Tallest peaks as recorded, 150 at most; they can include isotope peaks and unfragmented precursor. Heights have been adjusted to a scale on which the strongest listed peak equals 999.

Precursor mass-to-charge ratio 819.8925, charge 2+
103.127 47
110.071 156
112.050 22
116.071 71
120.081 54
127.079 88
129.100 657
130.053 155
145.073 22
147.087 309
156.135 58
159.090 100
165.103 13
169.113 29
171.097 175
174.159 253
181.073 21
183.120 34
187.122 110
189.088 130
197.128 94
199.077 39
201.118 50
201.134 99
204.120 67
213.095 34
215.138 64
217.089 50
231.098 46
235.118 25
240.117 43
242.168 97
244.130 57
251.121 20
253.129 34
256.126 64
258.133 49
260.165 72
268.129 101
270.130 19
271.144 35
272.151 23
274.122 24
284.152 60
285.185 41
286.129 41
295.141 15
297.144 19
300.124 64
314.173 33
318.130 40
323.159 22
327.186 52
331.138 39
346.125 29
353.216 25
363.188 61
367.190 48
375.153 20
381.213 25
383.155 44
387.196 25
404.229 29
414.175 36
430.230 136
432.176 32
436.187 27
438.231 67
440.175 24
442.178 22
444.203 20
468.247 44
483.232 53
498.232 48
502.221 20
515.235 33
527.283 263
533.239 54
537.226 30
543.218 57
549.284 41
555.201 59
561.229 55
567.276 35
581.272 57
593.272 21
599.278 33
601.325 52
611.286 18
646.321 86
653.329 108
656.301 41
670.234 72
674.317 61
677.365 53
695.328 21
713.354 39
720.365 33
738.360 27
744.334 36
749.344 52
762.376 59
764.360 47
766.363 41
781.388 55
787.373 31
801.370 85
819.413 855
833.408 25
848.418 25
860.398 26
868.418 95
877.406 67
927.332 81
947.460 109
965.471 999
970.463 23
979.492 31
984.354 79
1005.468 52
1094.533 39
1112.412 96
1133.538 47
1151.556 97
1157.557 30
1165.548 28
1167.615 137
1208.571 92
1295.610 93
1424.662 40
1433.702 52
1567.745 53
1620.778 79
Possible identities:
1. ITESGWPSQGQTYGK [0.99]
Formula: C72H107N19O25 | Calculated monoisotopic mass: 1637.7686 Da | Intensity explained: 25% | Specificity: one end was not made by the enzyme | Order not shown by the fragments: I1-T2, G10-Q11, T12-K15
Explained peaks: imm(W) (159.09); b2-18 (197.13); b2 (215.14); int. TES (318.13); int. TESG (375.15); y4 (468.25); y9^2 (483.23); int. PSQGQ (498.23); y10-18^2 (567.28); int. PSQGQT (599.28); a6 (646.32); y6 (653.33); b6-18 (656.30); b6 (674.32); y7-17 (764.36); y7 (781.39); y8 (868.42); y9-18 (947.46); y9 (965.47); y10-18 (1133.54); y10 (1151.56); y11 (1208.57); y12 (1295.61); y13 (1424.66)

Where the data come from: Digestion of the proteins employed trypsin.